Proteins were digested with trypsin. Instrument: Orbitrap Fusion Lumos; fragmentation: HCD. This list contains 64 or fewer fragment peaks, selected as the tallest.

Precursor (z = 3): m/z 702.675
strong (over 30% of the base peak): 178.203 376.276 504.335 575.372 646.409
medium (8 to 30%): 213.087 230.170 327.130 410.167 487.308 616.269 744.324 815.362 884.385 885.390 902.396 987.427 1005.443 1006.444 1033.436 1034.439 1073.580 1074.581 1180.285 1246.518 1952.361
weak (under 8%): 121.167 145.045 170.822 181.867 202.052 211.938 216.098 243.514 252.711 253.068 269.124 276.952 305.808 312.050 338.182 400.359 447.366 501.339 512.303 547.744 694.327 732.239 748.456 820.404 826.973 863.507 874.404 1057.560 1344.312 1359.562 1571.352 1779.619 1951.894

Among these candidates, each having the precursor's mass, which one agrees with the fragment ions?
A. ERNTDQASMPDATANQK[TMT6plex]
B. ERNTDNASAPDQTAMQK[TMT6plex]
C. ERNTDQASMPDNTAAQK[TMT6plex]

C fits best. Compare the matched b and y ions: 8 for A, 3 for B and 11 for C.

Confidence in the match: very strong
Marked peaks: 376.28: y1+, 504.34: y2+, 575.37: y3+, 646.41: y4+, 1073.58: y8+, 616.27: b5+, 744.32: b6+, 815.36: b7+, 902.40: b8+, 1033.44: b9+, 1359.56: b12+, 487.31: y2-NH3+, 269.12: b2-NH3+, 884.39: b8-H2O+, 874.40: a8+, 1005.44: a9+, 213.09: int PD, 216.10: int NT, 327.13: int PDN, 230.17: cleaved tag, 1006.44: a9+ isotope, 1034.44: b9+ isotope, 1074.58: y8+ isotope